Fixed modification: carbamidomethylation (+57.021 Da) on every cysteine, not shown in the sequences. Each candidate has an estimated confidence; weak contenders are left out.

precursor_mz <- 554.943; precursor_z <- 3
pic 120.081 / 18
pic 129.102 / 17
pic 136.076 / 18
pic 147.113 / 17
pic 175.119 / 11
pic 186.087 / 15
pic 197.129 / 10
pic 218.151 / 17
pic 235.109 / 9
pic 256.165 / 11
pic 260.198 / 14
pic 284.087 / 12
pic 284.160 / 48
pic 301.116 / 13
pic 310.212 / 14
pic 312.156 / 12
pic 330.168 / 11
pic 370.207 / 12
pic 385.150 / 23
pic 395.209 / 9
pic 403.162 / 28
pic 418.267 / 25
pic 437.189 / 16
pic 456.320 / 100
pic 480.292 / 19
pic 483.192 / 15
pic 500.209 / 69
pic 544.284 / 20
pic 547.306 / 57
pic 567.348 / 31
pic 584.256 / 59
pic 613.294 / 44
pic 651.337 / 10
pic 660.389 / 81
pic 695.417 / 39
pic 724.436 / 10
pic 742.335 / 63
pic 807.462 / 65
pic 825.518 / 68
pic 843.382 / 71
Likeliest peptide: (fo)-GREEIETYLLM(ox)HK
P(correct): 65%
Observed mass: 1661.807 Da
Peak identities:
129.10 y1-H2O
136.08 Imm-Y
147.11 y1
186.09 b3^2
480.29 y4-CH4SO
500.21 b4
544.28 y4
613.29 b5
742.34 b6
843.38 b7

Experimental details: In terms of species, the sample is from Chlamydomonas reinhardtii. Digestion enzyme: trypsin. Instrument used: Q Exactive HF.